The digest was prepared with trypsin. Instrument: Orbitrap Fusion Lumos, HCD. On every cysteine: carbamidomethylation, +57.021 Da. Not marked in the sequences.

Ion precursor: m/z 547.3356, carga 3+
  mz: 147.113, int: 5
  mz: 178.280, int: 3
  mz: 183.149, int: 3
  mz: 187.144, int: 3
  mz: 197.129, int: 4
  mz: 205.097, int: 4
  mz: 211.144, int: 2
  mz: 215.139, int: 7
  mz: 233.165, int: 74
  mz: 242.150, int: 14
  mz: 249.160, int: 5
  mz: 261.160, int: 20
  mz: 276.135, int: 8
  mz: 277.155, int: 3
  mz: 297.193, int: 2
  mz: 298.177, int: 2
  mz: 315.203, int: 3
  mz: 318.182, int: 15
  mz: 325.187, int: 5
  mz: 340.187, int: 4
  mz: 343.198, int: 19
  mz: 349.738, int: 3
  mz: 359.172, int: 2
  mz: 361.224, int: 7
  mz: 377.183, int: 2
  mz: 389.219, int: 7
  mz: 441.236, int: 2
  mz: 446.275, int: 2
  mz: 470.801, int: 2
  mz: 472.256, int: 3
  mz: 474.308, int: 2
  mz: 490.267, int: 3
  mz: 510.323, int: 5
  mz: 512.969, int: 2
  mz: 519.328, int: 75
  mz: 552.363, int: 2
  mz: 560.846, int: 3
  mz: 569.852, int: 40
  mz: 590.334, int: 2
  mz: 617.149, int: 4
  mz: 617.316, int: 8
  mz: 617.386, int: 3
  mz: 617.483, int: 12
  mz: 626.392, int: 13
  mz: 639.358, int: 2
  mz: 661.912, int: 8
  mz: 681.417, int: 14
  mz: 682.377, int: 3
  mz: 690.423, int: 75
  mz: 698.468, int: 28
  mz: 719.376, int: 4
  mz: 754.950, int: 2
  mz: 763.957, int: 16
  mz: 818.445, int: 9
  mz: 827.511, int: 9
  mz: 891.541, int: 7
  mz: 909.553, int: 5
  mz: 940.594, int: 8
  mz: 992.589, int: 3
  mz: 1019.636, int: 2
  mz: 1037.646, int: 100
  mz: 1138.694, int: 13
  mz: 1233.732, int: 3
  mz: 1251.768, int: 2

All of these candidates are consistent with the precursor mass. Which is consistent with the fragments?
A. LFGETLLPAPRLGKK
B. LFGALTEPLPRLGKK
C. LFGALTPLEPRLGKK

Best fit: C

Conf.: firm
Annotation: 147.113 is y1; 183.149 is PL-CO internal; 187.144 is LT-CO internal; 197.129 is LT-H2O internal; 205.097 is FG internal; 211.144 is PL internal; 215.139 is LT internal; 233.165 is a2; 242.150 is GAL internal; 261.160 is b2; 276.135 is FGA internal; 315.203 is y3-NH3; 318.182 is b3; 340.187 is PLE internal; 343.198 is GALT internal; 349.738 is y6++; 361.224 is a4; 389.219 is b4; 441.236 is TPLE internal; 470.801 is y8++; 510.323 is y9-H2O++; 519.328 is y9++; 552.363 is PRLGK internal; 560.846 is y10-H2O++; 569.852 is y10++; 617.386 is y11-H2O++; 626.392 is y11++; 661.912 is y12++; 681.417 is y13-H2O++; 690.423 is y13++; 698.468 is y6; 754.950 is y14-H2O++; 763.957 is y14++; 827.511 is y7; 940.594 is y8; 1019.636 is y9-H2O; 1037.646 is y9; 1138.694 is y10